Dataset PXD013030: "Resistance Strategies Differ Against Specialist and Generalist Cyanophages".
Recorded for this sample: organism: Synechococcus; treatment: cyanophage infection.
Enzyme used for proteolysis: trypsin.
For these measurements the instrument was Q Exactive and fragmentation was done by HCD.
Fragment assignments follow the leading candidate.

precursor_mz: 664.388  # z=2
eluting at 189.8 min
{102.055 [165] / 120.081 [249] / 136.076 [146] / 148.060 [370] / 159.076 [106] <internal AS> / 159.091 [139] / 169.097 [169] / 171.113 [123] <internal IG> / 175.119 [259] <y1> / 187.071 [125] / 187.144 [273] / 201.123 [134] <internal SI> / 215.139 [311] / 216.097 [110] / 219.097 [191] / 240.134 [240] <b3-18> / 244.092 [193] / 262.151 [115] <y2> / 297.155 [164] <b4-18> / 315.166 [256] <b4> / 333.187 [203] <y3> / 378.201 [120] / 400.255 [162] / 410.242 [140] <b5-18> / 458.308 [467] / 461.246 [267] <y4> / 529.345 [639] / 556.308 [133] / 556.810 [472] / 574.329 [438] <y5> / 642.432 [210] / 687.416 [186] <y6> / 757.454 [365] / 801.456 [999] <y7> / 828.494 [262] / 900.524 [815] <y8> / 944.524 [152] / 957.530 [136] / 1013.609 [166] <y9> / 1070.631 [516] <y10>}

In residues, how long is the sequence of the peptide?
Residue count: 13.

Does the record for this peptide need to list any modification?
No, there is none to report.

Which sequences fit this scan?
GSIGLVNLLQASR, 99%

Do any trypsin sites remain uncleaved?
None present.

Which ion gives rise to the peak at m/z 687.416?
m/z: 687.416 | Ion: y6 | Description: the last 6 residues (LLQASR), charge 1+